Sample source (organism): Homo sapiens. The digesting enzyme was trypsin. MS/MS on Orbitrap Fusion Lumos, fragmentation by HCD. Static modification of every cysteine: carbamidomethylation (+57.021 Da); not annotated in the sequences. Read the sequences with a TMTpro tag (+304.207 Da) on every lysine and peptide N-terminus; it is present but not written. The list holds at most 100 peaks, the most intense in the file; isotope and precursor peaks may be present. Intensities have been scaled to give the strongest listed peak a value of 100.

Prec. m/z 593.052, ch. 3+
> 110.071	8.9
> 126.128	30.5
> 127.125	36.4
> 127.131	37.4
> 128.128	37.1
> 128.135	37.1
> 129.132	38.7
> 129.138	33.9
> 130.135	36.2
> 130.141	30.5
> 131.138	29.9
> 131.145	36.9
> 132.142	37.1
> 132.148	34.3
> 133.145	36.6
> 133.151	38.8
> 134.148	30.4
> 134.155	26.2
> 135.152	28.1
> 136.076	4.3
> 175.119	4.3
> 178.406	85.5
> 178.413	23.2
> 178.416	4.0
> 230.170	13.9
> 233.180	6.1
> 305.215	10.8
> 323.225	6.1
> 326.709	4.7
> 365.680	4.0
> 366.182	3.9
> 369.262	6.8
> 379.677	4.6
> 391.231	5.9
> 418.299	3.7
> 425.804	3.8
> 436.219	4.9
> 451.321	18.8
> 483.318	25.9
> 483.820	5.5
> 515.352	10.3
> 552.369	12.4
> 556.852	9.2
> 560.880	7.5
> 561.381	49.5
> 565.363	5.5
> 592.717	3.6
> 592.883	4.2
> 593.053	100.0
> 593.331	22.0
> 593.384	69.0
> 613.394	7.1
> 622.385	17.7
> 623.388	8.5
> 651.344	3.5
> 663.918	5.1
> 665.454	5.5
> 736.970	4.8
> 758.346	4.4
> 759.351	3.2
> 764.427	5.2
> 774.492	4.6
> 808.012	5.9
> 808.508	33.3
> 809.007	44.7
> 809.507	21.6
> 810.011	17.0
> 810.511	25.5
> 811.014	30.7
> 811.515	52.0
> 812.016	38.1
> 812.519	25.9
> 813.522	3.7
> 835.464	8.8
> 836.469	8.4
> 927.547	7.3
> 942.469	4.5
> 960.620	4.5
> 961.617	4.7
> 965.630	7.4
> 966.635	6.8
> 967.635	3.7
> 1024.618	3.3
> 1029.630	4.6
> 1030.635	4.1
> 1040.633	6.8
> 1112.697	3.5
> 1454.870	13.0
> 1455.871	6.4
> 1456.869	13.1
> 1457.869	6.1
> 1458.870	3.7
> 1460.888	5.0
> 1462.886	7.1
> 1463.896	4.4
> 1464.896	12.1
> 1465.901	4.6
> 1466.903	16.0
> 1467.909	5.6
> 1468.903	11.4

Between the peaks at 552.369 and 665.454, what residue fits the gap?
Spacing 113.085 -> leucine or isoleucine (L/I), residue mass 113.084.

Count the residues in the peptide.
It has 7 residues.

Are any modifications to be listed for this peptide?
Negative.

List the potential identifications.
KIDFLTK
Posterior probability: 0.98
Competing matches: n/a

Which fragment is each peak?
reporter 126.128; reporter 127.125; reporter 127.131; reporter 128.128; reporter 128.135; reporter 129.132; reporter 129.138; reporter 130.135; reporter 130.141; reporter 131.138; reporter 131.145; reporter 132.142; reporter 132.148; reporter 133.145; reporter 133.151; reporter 134.148; reporter 134.155; reporter 135.152; cleaved tag 305.215; b1^2+ 369.262; b2^2+ 425.804; y1 451.321; b3^2+ 483.318; b3^2+ M+1 483.820; y2 552.369; b4^2+ 556.852; prec^3+ 593.053; prec^3+ M+1 593.384; b5^2+ 613.394; b6^2+ 663.918; y3 665.454; y5 927.547; b3 965.630; b3 M+1 966.635; b3 M+2 967.635; y6 1040.633; b4 1112.697

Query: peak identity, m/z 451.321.
Identity of m/z 451.321: y1 - the last residue (K), charge 1+.